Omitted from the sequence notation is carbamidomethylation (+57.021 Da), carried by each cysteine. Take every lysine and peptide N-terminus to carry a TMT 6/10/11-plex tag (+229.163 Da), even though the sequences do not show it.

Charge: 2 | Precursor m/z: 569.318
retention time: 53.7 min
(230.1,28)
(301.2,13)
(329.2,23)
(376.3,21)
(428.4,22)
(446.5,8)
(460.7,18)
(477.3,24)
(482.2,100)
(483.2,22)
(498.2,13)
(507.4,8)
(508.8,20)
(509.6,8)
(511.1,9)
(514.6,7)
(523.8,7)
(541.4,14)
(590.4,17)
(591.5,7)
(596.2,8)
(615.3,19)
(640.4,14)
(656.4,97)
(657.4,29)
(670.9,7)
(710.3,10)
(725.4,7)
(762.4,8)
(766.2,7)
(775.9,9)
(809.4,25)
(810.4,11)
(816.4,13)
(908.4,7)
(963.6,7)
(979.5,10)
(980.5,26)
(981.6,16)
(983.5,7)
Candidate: VVIDCFR [99%]
Modified residues: only the fixed ones
Chemical formula: C48[13C]4H85N12[15N]O13S
Bonds covered: 6 of 6
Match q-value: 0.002
Neutral mass: 1136.621 Da
Residues the ladder does not order: none
What each peak is: 301.2 (a1); 329.2 (b1); 428.4 (b2); 482.2 (y3); 483.2 (y3 isotope); 541.4 (b3); 656.4 (b4); 657.4 (b4 isotope); 710.3 (y5); 809.4 (y6); 810.4 (y6 isotope); 816.4 (b5); 963.6 (b6)

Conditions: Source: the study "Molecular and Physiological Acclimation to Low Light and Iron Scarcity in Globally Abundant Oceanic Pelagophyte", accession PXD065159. Species: Pelagomonas calceolata. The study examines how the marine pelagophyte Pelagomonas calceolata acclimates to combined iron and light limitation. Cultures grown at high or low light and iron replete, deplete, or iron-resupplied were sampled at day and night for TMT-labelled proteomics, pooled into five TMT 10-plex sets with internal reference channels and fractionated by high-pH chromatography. The sample: strain: CCMP1756; material: cells; medium: Aquil synthetic seawater; mixed conditions: iron replete, deplete and resupply at high and low light, day and night, plus pooled reference; fraction: 4. Digestion enzyme: trypsin. Instrument: LTQ Orbitrap Velos; fragmentation: CID. Expect fragment mass errors of up to 0.5 m/z.